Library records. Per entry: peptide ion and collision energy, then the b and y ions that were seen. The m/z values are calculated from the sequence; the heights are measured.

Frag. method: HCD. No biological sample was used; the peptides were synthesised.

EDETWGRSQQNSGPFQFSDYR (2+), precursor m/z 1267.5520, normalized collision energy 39
(175.119 23) y1+
(245.077 4) b2+
(338.182 100) y2+
(374.119 3) b3+
(453.209 2) y3+
(540.241 4) y4+
(687.310 3) y5+
(815.368 3) y6+
(874.369 3) b7+
(961.401 2) b8+
(1059.489 7) y8+
(1080.996 3) y18++
(1116.511 7) y9+
(1145.517 7) y19++
(1203.543 7) y10+
(1217.518 3) b10+
(1317.586 4) y11+
(1418.593 2) b12+
(1445.644 3) y12+
(1660.735 4) y14+

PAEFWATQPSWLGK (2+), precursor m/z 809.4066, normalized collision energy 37
(147.113 9) y1+
(169.097 76) b2+
(204.134 31) y2+
(298.140 99) b3+
(317.218 25) y3+
(445.208 35) b4+
(503.298 20) y4+
(587.306 8) y10++
(590.330 8) y5+
(631.287 10) b5+
(687.382 100) y6+
(702.325 12) b6+
(803.372 4) b7+
(815.441 2) y7+
(916.489 18) y8+
(931.431 6) b8+
(987.526 23) y9+
(1173.605 11) y10+
(1320.674 4) y11+

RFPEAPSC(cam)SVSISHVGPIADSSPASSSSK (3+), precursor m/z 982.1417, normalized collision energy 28
(147.113 7) y1+
(234.145 9) y2+
(321.177 5) y3+
(408.209 7) y4+
(495.241 10) y5+
(530.272 5) b4+
(566.266 4) b10++
(566.278 4) y6+
(601.309 6) b5+
(663.331 24) y7+
(695.346 6) y15++
(709.840 14) b13++
(750.363 7) y8+
(763.876 21) y16++
(778.370 70) b14++
(807.392 10) y17++
(827.904 97) b15++
(837.395 22) y9+
(856.415 55) b16++
(907.450 6) y19++
(945.425 6) b8+
(952.422 20) y10+
(961.483 24) b18++
(997.002 13) b19++
(1023.459 16) y11+
(1032.457 7) b9+
(1054.515 29) b20++
(1098.031 6) b21++
(1131.525 8) b10+
(1141.547 15) b22++
(1208.076 8) y25++
(1233.596 34) y13+
(1272.598 9) y26++
(1290.617 100) y14+
(1331.641 9) b12+
(1389.686 19) y15+
(1418.673 22) b13+

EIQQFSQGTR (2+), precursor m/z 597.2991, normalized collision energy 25
(175.119 9) y1+
(243.134 15) b2+
(274.643 1) y5++
(276.167 6) y2+
(333.188 39) y3+
(348.177 4) y6++
(371.193 15) b3+
(412.206 5) y7++
(461.247 24) y4+
(476.236 50) y8++
(499.251 8) b4+
(532.778 5) y9++
(548.279 100) y5+
(646.320 7) b5+
(695.347 87) y6+
(733.352 1) b6+
(823.406 76) y7+
(861.410 1) b7+
(918.432 1) b8+
(951.464 38) y8+
(1019.479 1) b9+
(1064.548 1) y9+

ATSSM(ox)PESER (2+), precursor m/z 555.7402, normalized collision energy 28
(173.092 17) b2+
(175.119 9) y1+
(382.666 11) y6++
(426.182 8) y7++
(469.698 17) y8++
(494.192 7) b5+
(520.222 7) y9++
(617.289 100) y5+
(764.324 15) y6+
(851.356 11) y7+
(938.388 24) y8+

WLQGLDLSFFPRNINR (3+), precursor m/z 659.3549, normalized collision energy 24
(175.119 1) y1+
(300.171 25) b2+
(385.225 1) y6++
(428.229 9) b3+
(458.759 2) y7++
(485.251 2) b4+
(532.293 2) y8++
(575.809 7) y9++
(598.335 2) b5+
(632.352 12) y10++
(689.865 15) y11++
(713.362 1) b6+
(746.407 9) y12++
(774.918 65) y13++
(826.446 1) b7+
(838.947 100) y14++
(844.451 1) b14++
(895.489 19) y15++
(901.473 1) b15++

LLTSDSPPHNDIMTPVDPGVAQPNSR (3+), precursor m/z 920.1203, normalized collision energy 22
(175.119 4) y1+
(227.175 9) b2+
(463.246 66) y9++
(473.247 31) y4+
(520.760 27) y10++
(601.305 11) y5+
(617.314 7) b6+
(618.820 96) y12++
(645.820 9) b12++
(669.344 30) y13++
(672.342 31) y6+
(711.340 13) b13++
(734.864 8) y14++
(761.864 18) b14++
(828.432 15) y8+
(859.925 11) b16++
(917.438 20) b17++
(925.485 100) y9+
(1040.512 28) y10+
(1044.009 9) b20++
(1071.523 8) y20++
(1139.580 8) y11+
(1236.633 38) y12+
(1290.632 12) b12+
(1421.673 16) b13+
(1522.721 34) b14+
(1833.869 6) b17+

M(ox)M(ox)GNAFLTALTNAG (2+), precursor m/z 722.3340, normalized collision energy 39
(147.076 19) y2+
(261.119 18) y3+
(295.078 33) b2+
(352.100 9) b3+
(362.167 10) y4+
(466.142 28) b4+
(537.180 97) b5+
(684.248 100) b6+
(797.332 26) b7+
(969.417 13) b9+

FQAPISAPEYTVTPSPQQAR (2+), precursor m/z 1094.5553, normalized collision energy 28
(175.119 5) y1+
(246.156 2) y2+
(276.134 21) b2+
(347.171 21) b3+
(374.215 2) y3+
(444.224 3) b4+
(502.273 1) y4+
(557.308 9) b5+
(599.326 10) y5+
(644.340 11) b6+
(686.358 1) y6+
(715.377 42) b7+
(737.370 9) y13++
(772.889 4) y14++
(783.411 61) y7+
(812.430 1) b8+
(816.405 2) y15++
(884.458 48) y8+
(921.473 65) y17++
(941.473 3) b9+
(956.992 32) y18++
(983.527 13) y9+
(1084.575 16) y10+
(1104.536 4) b10+
(1205.584 2) b11+
(1247.638 9) y11+
(1304.652 4) b12+
(1376.680 3) y12+
(1405.700 3) b13+
(1473.733 100) y13+
(1544.770 13) y14+
(1631.802 12) y15+
(1841.939 3) y17+
(1912.976 1) y18+